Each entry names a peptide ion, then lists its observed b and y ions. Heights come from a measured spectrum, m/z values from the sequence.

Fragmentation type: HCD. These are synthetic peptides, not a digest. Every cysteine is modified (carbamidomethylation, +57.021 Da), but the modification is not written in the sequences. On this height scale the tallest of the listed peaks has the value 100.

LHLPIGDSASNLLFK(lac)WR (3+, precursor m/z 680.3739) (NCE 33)
1. 175.119,28 y1
2. 251.150,24 b2
3. 354.695,4 y4(2+)
4. 361.198,20 y2
5. 364.234,31 b3
6. 417.229,5 b8(2+)
7. 461.287,5 b4
8. 553.285,2 b11(2+)
9. 561.314,29 y3
10. 574.371,9 b5
11. 609.828,4 b12(2+)
12. 631.393,3 b6
13. 708.383,100 y4
14. 746.420,11 b7
15. 821.467,70 y5
16. 833.452,8 b8
17. 904.489,5 b9
18. 934.551,15 y6
19. 991.521,6 b10
20. 1048.594,8 y7
21. 1135.626,10 y8
22. 1331.732,3 b13
23. 1478.800,2 b14

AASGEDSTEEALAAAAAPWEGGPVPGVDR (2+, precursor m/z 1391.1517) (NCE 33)
1. 175.119,9 y1
2. 290.146,4 y2
3. 543.289,42 y5
4. 739.410,6 y7
5. 853.453,16 y9
6. 977.369,6 b10
7. 982.495,7 y10
8. 1048.406,12 b11
9. 1161.491,7 b12
10. 1265.627,100 y12
11. 1336.664,42 y13
12. 1374.602,12 b15
13. 1407.702,29 y14
14. 1478.739,38 y15
15. 1549.776,34 y16
16. 1620.813,27 y17
17. 1733.897,9 y18

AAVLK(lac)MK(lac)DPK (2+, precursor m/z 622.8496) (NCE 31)
1. 143.081,26 b2
2. 147.113,15 y1
3. 242.150,62 b3
4. 244.166,100 y2
5. 355.234,9 b4
6. 359.193,18 y3
7. 445.736,4 y6(2+)
8. 502.278,11 y7(2+)
9. 551.812,3 y8(2+)
10. 555.350,6 b5
11. 559.309,16 y4
12. 587.331,2 y9(2+)
13. 686.391,5 b6
14. 690.349,47 y5
15. 890.465,67 y6
16. 1003.549,46 y7
17. 1102.618,12 y8
18. 1173.655,1 y9

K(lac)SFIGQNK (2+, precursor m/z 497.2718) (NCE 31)
1. 147.113,33 y1
2. 261.156,62 y2
3. 274.658,1 b4(2+)
4. 288.155,55 b2
5. 367.198,2 b6(2+)
6. 389.214,8 y3
7. 424.219,2 b7(2+)
8. 435.224,64 b3
9. 446.236,100 y4
10. 548.308,7 b4
11. 559.320,56 y5
12. 605.329,3 b5
13. 706.388,93 y6
14. 733.388,5 b6
15. 793.420,79 y7